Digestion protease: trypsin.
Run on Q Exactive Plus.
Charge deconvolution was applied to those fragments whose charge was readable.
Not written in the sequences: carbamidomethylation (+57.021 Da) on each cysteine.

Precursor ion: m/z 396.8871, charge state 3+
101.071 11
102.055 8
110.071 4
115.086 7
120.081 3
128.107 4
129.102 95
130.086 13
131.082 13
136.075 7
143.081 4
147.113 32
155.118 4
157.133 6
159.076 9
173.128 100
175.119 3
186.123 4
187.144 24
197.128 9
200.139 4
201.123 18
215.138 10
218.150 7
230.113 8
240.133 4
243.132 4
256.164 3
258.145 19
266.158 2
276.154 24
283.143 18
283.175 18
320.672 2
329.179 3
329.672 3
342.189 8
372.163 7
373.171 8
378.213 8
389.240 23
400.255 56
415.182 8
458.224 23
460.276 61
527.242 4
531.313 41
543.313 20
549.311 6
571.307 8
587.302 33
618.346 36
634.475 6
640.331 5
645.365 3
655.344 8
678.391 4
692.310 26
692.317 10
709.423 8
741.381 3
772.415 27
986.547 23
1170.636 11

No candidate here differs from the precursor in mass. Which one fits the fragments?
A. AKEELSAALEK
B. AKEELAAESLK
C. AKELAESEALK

The answer is A, AKEELSAALEK. Number of matched b and y ions: 12 for A, 6 for B and 4 for C.

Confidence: very strong
Fragment ions:
102.055: Imm-E
129.102: y1-H2O
130.086: y1-NH3
147.113: y1
200.139: b2
230.113: SAA internal
256.164: AAL internal
258.145: y2-H2O
266.158: y5 2+
276.154: y2
320.672: b6-H2O 2+
329.179: b3
329.672: b6 2+
389.240: y3
458.224: b4
460.276: y4
531.313: y5
543.313: a5
571.307: b5
618.346: y6
640.331: b6-H2O